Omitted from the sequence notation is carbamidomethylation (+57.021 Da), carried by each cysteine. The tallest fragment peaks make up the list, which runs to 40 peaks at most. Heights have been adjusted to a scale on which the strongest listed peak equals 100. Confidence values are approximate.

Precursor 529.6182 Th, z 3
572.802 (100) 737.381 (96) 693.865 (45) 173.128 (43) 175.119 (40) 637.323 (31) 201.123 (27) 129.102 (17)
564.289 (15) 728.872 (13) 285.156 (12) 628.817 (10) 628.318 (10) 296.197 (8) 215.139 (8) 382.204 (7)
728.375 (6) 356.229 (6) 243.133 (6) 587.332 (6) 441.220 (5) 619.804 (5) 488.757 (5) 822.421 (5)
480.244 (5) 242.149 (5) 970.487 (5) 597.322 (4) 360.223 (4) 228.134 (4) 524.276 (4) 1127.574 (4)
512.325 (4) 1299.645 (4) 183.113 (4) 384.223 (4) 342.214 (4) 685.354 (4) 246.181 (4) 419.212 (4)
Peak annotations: 175.12: y1; 441.22: y3; 597.32: y4; 488.76: y7^2; 524.28: y8^2; 572.80: y9^2; 637.32: y10^2; 693.87: y11^2; 737.38: y12^2; 201.12: b2; 822.42: y6-NH3; 480.24: y7-NH3^2; 1127.57: y9-NH3; 564.29: y9-NH3^2; 628.32: y10-H2O^2; 685.35: y11-NH3^2; 728.38: y12-H2O^2; 728.87: y12-NH3^2; 183.11: b2-H2O; 296.20: b3-H2O; 173.13: a2; 215.14: int. IE-CO; 243.13: int. IE; 628.82: y10-H2O^2 13C
Top candidate: ISIEPAHLERHER
Confidence: almost certain
Modifications: none
Elemental formula: C68H111N23O21
Calculated mass: 1585.8325 Da
Backbone bonds with an ion: 9 of 12
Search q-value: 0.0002
Source protein: L-lysine 2,3-aminomutase (Ferpe_0541, H9UAY6)
Species: Fervidobacterium pennivorans
Order not fixed by the main ion series: H7-E9, H11-E12

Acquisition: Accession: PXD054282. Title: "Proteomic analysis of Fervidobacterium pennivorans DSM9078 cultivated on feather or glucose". The sample is from Fervidobacterium pennivorans DSM 9078. Sample conditions: strain: DSM 9078; genome: CP003260. Proteins were subjected to digestion with trypsin. These spectra were measured on Orbitrap Exploris 480.